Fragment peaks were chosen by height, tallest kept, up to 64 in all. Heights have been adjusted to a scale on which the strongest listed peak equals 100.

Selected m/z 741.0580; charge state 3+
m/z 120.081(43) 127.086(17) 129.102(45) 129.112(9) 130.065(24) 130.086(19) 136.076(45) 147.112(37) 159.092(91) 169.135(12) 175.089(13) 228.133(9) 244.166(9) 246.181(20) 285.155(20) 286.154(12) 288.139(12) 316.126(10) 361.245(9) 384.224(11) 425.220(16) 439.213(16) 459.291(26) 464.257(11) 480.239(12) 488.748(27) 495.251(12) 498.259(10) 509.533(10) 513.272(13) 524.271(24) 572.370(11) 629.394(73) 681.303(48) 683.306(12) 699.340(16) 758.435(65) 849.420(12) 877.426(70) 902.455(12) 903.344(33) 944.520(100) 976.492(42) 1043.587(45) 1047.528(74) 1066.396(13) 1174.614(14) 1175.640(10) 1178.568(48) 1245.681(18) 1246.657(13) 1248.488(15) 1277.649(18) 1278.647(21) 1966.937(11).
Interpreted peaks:
147.112: y1 +K
246.181: y2 +V
459.291: y4 +NV
572.370: y5 +L
629.394: y6 +G
758.435: y7 +E
944.520: y8 +W
1043.587: y9 +V
1174.614: y10 +M
1245.681: y11 +A
681.303: b6
877.426: b8 +PV
439.213: b8^2
976.492: b9 +V
488.748: b9^2
1047.528: b10 +A
524.271: b10^2
1178.568: b11 +M
1277.649: b12 +V
129.102: y1-H2O
130.086: y1-NH3
464.257: y8-NH3^2
480.239: b9-NH3^2
228.133: LN internal
285.155: GLN internal
286.154: VW internal
316.126: WE internal
384.224: GLNV internal
136.076: Y immonium
159.092: W immonium
1278.647: b12 13C
Likeliest peptide: KYMNSGPVVAMVWEGLNVVK [0.99]
Molecular formula: C101H161N25O27S2
Monoisotopic mass: 2220.1435 Da
Precursor mass error: +3.9 ppm
Matched intensity: 75%
Backbone bonds with an ion: 12 of 19
Precursor neutral mass: 2220.152 Da
Residues the ladder does not order: K1-G6, P7-V8, N17-V18

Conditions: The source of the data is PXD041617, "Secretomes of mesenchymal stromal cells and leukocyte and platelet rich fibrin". The sample under study is from Homo sapiens. Sample conditions: material: L-PRF conditioned medium; extract: conditioned medium, 3 kDa ultrafiltration. The proteins underwent trypsin digestion. Instrument = LTQ Orbitrap Elite; fragmentation = HCD.